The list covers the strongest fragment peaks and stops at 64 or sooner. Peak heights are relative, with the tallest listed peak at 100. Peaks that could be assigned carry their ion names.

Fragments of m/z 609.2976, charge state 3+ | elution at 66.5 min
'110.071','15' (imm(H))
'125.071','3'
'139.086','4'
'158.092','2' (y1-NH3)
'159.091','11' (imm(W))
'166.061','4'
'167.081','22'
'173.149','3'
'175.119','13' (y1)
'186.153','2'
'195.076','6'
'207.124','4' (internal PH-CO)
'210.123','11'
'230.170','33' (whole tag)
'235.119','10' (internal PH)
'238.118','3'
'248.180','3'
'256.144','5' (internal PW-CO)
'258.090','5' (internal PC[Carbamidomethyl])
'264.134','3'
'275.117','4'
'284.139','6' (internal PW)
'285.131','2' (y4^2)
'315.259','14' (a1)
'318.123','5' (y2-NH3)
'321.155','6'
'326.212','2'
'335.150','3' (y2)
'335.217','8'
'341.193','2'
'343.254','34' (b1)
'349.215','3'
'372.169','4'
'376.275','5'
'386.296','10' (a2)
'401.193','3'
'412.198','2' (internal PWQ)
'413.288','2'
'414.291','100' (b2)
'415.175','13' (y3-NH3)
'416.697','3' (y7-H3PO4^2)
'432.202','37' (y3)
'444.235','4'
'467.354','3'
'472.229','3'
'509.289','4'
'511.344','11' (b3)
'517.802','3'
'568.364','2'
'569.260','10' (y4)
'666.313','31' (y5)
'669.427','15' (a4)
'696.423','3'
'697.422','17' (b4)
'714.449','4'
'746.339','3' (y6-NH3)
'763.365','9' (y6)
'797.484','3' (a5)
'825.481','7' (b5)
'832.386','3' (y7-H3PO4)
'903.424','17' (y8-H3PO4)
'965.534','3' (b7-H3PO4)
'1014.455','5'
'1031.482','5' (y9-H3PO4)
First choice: [TMT6plex]-LAPWQAS[Phospho]PPHPC[Carbamidomethyl]R (confidence 0.99)
Calculated mass: 1824.8698 Da; Mass error: +0.7 ppm; Intensity explained: 77%; Bond coverage: 11 of 12; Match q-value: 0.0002; Protein match: Structure-specific endonuclease subunit SLX4 (SLX4, Q8IY92)

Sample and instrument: The sample under study is from Homo sapiens. The sample: strain: HuCCT1; material: biliary tract cancer cells; extract: IMAC phosphopeptide enrichment. The protease here was trypsin. Measurements were performed with Q Exactive as the instrument.